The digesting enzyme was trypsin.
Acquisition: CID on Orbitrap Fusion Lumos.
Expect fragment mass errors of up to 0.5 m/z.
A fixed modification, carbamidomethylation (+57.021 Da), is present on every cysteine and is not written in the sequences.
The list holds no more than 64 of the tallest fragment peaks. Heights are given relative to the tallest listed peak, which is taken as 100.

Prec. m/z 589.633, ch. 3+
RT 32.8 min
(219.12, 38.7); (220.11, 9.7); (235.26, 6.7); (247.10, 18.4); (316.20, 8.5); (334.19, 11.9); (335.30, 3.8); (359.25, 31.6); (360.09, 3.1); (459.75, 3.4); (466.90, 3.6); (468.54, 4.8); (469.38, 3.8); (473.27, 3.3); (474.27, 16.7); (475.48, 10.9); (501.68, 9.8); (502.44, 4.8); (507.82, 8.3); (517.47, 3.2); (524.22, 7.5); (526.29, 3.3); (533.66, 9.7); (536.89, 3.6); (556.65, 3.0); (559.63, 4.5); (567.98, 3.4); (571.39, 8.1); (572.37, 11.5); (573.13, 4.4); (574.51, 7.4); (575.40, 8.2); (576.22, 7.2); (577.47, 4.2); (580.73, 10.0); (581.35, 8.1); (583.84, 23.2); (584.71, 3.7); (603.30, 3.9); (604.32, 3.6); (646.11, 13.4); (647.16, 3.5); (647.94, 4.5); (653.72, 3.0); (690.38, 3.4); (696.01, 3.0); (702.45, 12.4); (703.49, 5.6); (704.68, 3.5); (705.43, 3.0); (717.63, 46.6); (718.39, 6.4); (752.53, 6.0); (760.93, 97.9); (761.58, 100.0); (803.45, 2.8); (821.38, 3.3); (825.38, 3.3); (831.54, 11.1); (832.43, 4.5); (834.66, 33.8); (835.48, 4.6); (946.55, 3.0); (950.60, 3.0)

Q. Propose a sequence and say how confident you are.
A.
1. VFSPRPHDEIDDLAR	secure, 99%

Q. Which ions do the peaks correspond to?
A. 219.12 is a2, 247.10 is b2, 316.20 is b3-H2O, 334.19 is b3, 359.25 is y3, 360.09 is y3 isotope, 474.27 is y4, 507.82 is y13³⁺, 571.39 is y5-H2O, 572.37 is y5-NH3, 580.73 is b10-H2O²⁺, 583.84 is p-H2O³⁺, 702.45 is y6, 703.49 is y6 isotope, 717.63 is y12²⁺, 760.93 is y13²⁺, 761.58 is b13²⁺, 803.45 is b7-H2O, 821.38 is b7, 831.54 is y7, 832.43 is y7 isotope, 834.66 is y14²⁺, 946.55 is y8

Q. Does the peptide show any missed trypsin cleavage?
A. Count: 0.

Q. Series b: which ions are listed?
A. b2, b3, b7 and b13.